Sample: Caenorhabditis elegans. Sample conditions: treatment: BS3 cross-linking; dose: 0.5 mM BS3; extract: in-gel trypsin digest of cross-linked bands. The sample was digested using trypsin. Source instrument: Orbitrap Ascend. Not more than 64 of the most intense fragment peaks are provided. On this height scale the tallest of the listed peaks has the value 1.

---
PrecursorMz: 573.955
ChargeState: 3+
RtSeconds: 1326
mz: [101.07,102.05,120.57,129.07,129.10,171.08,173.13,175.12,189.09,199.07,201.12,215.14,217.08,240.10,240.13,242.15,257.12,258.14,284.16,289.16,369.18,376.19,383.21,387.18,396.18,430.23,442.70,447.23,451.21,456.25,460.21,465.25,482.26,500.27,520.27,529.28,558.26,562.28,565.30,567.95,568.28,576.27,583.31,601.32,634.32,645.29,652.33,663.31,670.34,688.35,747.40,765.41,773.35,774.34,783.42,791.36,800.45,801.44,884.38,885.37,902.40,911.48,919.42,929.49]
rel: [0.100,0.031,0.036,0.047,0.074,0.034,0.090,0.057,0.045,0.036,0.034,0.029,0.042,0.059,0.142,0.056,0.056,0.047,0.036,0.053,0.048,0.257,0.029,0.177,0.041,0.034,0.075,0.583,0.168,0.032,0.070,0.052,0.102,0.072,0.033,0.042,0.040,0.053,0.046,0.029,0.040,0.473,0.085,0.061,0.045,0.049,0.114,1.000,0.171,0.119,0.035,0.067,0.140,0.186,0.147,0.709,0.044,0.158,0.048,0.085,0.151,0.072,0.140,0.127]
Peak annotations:
101.07  imm Q
102.05  a1
171.08  int(TS-18)
173.13  int(SL-28)
175.12  y1
189.09  int(TS)
199.07  int(SE-18)
201.12  int(SL)
215.14  int(LT)
217.08  int(SE)
240.13  b2-18
242.15  int(LQ)
257.12  int(QQ)
258.14  b2
289.16  y2
369.18  b3-18
376.19  y3
396.18  y7^2
430.23  int(TSLQ)
447.23  y4
451.21  y8-18^2
456.25  b8-18^2
460.21  y8^2
465.25  b8^2
482.26  b4-18
500.27  b4
520.27  b9-18^2
529.28  b9^2
567.95  precursor-18^3
568.28  precursor-17^3
576.27  y5
583.31  b5-18
601.32  b5
645.29  y6-18
663.31  y6
670.34  b6-18
688.35  b6
773.35  y7-18
774.34  y7-17
783.42  b7-18
791.36  y7
801.44  b7
902.40  y8-17
911.48  b8-18
919.42  y8
929.49  b8
Candidate peptides:
1. EKELTSLQQSEASNR | almost certain
Modified residues: none; Molecular formula: C69H118N22O29; Share of listed intensity explained: 85%; Bond coverage: 12 of 14; From protein: Mitotic chromosome and X-chromosome-associated protein mix-1 (mix-1, Q09591); Protein positions: 929-943; Measured neutral mass: 1718.843 Da